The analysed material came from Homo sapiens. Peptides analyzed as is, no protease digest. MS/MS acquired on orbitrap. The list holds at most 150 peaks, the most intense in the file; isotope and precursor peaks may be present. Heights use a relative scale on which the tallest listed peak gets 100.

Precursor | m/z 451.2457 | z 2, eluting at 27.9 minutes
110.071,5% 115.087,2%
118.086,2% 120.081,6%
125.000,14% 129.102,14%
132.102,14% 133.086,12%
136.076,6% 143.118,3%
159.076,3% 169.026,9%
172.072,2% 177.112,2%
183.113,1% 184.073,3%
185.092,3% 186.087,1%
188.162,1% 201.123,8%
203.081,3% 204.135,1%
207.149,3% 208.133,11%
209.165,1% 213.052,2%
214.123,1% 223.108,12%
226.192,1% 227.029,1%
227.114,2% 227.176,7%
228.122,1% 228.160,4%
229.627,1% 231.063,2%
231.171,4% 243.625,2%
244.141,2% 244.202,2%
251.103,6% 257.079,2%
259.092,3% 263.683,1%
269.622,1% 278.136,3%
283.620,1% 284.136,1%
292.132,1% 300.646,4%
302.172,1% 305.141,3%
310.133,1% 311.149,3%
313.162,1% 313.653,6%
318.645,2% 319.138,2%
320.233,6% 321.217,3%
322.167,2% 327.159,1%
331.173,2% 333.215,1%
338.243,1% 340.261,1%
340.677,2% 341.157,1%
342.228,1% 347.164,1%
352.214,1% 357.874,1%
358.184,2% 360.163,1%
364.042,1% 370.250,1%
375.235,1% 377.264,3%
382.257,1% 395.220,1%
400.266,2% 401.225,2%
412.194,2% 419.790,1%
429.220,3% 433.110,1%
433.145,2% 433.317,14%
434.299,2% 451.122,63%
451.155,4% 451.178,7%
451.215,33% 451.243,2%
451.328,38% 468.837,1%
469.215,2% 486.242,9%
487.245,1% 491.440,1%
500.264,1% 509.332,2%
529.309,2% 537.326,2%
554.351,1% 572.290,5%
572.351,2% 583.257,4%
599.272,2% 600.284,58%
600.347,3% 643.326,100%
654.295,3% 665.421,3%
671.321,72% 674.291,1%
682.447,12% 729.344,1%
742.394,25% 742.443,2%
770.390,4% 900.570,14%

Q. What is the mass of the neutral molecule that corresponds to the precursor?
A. 900.477 Da, which is the difference m/z − 1.00728 multiplied by 2.

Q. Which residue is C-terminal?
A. Leucine or isoleucine, symbol L/I.

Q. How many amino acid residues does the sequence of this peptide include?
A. The peptide is 9 residues long.

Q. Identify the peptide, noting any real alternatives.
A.
1) SRNAGNAVL - 0.99

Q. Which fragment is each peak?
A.
* 132.102 = y1
* 227.114 = b2-NH3
* 231.171 = y2
* 243.625 = b5 2+
* 244.141 = b2
* 292.132 = b6-NH3 2+
* 300.646 = b6 2+
* 327.159 = b7-H2O 2+
* 341.157 = b3-NH3
* 358.184 = b3
* 401.225 = a4
* 412.194 = b4-NH3
* 429.220 = b4
* 451.243 = p 2+
* 469.215 = b5-NH3
* 486.242 = b5
* 487.245 = b5 isotope
* 572.290 = a6
* 583.257 = b6-NH3
* 600.284 = b6
* 643.326 = a7
* 654.295 = b7-NH3
* 671.321 = b7
* 742.394 = a8
* 770.390 = b8

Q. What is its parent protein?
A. AP-1 complex subunit gamma-like 2 (AP1G2, O75843), residues 282 to 290.

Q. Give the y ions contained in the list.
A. y1 and y2.